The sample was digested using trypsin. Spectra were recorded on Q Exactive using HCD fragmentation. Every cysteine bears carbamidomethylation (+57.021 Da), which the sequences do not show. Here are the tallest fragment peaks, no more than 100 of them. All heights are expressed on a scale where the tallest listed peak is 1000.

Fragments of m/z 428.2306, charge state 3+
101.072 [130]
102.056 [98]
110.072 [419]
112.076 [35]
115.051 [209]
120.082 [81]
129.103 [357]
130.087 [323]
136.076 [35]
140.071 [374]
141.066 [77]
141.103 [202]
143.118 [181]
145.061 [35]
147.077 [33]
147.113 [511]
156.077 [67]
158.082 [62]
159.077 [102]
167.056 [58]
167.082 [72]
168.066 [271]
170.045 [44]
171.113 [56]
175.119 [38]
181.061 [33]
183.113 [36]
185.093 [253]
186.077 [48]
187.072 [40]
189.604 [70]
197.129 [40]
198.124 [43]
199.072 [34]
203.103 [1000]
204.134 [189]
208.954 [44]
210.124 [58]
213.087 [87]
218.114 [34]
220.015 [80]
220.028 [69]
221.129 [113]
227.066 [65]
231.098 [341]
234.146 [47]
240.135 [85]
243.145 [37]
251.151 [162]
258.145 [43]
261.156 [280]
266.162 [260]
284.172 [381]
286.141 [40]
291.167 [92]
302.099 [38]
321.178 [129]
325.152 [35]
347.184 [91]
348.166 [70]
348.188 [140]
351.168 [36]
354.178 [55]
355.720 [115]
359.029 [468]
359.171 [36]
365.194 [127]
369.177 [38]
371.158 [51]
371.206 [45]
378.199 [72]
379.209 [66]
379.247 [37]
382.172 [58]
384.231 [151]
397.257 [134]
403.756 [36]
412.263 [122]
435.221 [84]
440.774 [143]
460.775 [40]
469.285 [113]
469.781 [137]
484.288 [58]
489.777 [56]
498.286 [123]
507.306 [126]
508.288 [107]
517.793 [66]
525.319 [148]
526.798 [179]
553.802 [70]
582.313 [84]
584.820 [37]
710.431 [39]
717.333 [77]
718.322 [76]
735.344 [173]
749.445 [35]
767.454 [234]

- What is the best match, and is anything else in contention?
  TEDGLK(gg)QLHK [0.99]

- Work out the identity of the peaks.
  {"y1 +K": 147.11, "y2 +H": 284.17, "y3 +L": 397.26, "y4 +Q": 525.32, "y5 +K(gg)": 767.45, "y5(2+)": 384.23, "y6(2+) +L": 440.77, "y7(2+) +G": 469.29, "y8(2+) +D": 526.80, "b2 +TE": 231.10, "y1-H2O": 129.10, "y1-NH3": 130.09, "y2-H2O": 266.16, "y3-H2O": 379.25, "y4-H2O": 507.31, "y4-NH3": 508.29, "y7-NH3(2+)": 460.78, "y8-H2O(2+)": 517.79, "y9-H2O(2+)": 582.31, "b2-H2O": 213.09, "a2": 203.10, "int. DGL": 286.14, "int. EDG": 302.10, "int. QLH": 379.21, "int. LK(gg)Q": 484.29, "immonium Q": 101.07, "immonium E": 102.06, "immonium H": 110.07}

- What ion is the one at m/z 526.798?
  You are looking at y8(2+) at m/z 526.798, which corresponds to the last 8 residues (DGLKQLHK), charge 2+.